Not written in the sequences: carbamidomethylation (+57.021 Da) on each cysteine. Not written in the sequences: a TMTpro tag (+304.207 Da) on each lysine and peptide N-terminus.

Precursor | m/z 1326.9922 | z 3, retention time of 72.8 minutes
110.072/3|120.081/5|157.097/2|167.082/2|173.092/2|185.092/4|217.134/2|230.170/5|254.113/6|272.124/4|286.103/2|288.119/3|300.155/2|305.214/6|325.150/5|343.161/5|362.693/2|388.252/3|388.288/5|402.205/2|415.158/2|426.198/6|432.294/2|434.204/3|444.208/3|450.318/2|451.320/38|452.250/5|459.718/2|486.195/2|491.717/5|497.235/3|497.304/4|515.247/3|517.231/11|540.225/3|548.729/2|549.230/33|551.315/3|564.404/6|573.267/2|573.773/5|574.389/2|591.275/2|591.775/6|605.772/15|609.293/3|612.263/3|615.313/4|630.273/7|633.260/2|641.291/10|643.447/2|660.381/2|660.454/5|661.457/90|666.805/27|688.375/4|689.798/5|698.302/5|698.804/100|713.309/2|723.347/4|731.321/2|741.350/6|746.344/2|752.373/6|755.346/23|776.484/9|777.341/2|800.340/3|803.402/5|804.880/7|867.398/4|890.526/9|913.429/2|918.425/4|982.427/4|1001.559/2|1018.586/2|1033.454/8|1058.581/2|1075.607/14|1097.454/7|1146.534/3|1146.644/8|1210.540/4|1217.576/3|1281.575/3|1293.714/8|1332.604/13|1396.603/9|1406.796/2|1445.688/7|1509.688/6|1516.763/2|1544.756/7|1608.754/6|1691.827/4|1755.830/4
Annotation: {"y1+ +K": 451.320, "y2+ +L": 564.404, "y3+ +P": 661.457, "y4+ +D": 776.484, "y5+ +N": 890.526, "y6+ +Q": 1018.586, "y7+ +G": 1075.607, "y8+ +A": 1146.644, "y9+ +F": 1293.714, "y10+ +I": 1406.796, "b1+ +M[+15.9949]": 452.250, "b2+ +Y": 615.313, "b3+ +H": 752.373, "b4+ +D": 867.398, "b4++": 434.204, "b5+ +D": 982.427, "b5++": 491.717, "b6+ +D": 1097.454, "b6++": 549.230, "b7+ +L": 1210.540, "b7++": 605.772, "b8+ +A": 1281.575, "b8++": 641.291, "b9+ +D": 1396.603, "b9++": 698.804, "b10+ +L": 1509.688, "b10++": 755.346, "b11+ +V": 1608.754, "b11++": 804.880, "b12+ +F": 1755.830, "y3-H2O+": 643.447, "y6-NH3+": 1001.559, "y7-NH3+": 1058.581, "b2-CH4SO+": 551.315, "b3-CH4SO+": 688.375, "b4-CH4SO+": 803.402, "b5-CH4SO+": 918.425, "b6-CH4SO+": 1033.454, "b6-H2O++": 540.225, "b7-CH4SO+": 1146.534, "b8-CH4SO+": 1217.576, "b9-CH4SO+": 1332.604, "b9-H2O++": 689.798, "b10-CH4SO+": 1445.688, "b10-H2O++": 746.344, "b11-CH4SO+": 1544.756, "b12-CH4SO+": 1691.827, "internal PS-CO": 157.097, "internal PS-H2O": 167.082, "internal AT": 173.092, "internal PS": 185.092, "internal PSS-H2O": 254.113, "internal PSS": 272.124, "internal TAD": 288.119, "internal DLA": 300.155, "internal PSSA": 343.161, "internal GQND": 415.158, "internal PSSAT": 444.208, "internal PSSATA": 515.247, "Imm-H": 110.072, "Imm-F": 120.081, "intact tag": 305.214}
Possible identities:
- M[+15.9949]YHDDDLADLVFPSSATADTSIFAGQNDPLK (secure)
Modifications: oxidation on M1; Theoretical neutral mass: 3977.9490 Da; Share of listed intensity explained: 79%; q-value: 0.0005; Protein: Microtubule-associated protein 4 (MAP4, P27816); Protein positions: 143-173

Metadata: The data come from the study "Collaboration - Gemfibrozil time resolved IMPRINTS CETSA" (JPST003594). Source species: Homo sapiens. For digestion, trypsin was used. Instrument used: Q Exactive. Fragmentation used: HCD.